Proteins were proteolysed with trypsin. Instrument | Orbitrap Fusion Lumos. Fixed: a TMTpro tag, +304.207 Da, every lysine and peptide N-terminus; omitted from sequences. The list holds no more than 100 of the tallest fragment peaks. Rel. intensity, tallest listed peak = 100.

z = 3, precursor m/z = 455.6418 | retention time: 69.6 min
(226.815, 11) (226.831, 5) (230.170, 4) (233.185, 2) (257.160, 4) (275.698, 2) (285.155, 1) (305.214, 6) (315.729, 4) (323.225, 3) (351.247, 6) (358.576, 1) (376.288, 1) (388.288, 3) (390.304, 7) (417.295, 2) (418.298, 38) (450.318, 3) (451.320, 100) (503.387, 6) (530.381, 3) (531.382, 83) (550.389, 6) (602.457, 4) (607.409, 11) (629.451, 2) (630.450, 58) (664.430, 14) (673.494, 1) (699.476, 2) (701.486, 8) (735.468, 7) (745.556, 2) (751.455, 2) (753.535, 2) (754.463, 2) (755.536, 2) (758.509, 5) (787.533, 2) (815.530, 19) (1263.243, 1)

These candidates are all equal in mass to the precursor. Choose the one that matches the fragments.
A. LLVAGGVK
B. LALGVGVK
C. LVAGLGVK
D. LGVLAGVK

The peptide is LLVAGGVK (A).

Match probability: 99%
Peaks accounted for: 451.320 -> y1, 531.382 -> b2, 630.450 -> b3, 418.298 -> b1, 815.530 -> b6, 664.430 -> y4, 607.409 -> y3, 701.486 -> b4, 735.468 -> y5, 390.304 -> a1, 550.389 -> y2, 305.214 -> intact tag, 503.387 -> a2, 758.509 -> b5, 602.457 -> a3, 275.698 -> y2^2+, 787.533 -> a6, 673.494 -> a4, 285.155 -> internal-VAGG